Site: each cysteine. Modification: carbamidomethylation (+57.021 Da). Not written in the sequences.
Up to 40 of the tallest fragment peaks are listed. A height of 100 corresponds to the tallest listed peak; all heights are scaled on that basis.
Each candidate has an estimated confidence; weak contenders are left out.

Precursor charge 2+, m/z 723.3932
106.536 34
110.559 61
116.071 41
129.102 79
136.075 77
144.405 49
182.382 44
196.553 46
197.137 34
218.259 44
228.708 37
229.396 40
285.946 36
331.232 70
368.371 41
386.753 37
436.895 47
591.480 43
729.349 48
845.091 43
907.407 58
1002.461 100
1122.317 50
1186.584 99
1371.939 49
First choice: RDNTIECIIAIK
Match probability: 0.90
Theoretical neutral mass: 1444.7708 Da | Precursor error: +0.7 ppm | Matched intensity: 30% | Bonds covered: 4 of 11 | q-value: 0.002 | Precursor neutral mass: 1444.772 Da | Order taken from the database: R1-E6, C7-I8, I11-K12
Peak identities:
129.10 → y_1-H2O+
331.23 → y_3+
729.35 → b_6+
1002.46 → b_8+
1186.58 → b_10+

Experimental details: Sample: Sparus aurata. Conditions of this sample: material: liver; trial: net handling; time: 45 days. The digest was prepared with trypsin. These spectra were measured on Q Exactive.